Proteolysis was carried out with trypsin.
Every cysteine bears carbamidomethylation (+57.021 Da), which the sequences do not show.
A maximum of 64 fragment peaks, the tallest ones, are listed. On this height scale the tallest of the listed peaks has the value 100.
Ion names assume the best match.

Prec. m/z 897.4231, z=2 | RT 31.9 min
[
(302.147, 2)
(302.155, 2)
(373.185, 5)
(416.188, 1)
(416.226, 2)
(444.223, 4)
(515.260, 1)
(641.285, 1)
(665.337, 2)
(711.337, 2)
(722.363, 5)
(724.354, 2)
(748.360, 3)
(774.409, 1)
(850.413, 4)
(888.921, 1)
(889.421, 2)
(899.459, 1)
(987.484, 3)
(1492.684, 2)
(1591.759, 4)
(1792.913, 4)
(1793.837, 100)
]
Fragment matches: [(302.155, "b3"), (373.185, "b4"), (416.226, "a5"), (444.223, "b5"), (515.260, "b6"), (665.337, "y5"), (711.337, "y12^2"), (722.363, "y6"), (850.413, "y7"), (888.921, "precursor-17^2"), (889.421, "precursor-17^2+i"), (987.484, "y8"), (1492.684, "y13"), (1591.759, "y14"), (1793.837, "precursor")]
Peptide call: AMVAAAYEHQGPVYMR
Estimated confidence: confident
Modifications: none | Precursor mass error: -4.0 ppm | Intensity explained: 90% | Backbone bonds with an ion: 9 of 15 | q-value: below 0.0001 | Measured neutral mass: 1792.832 Da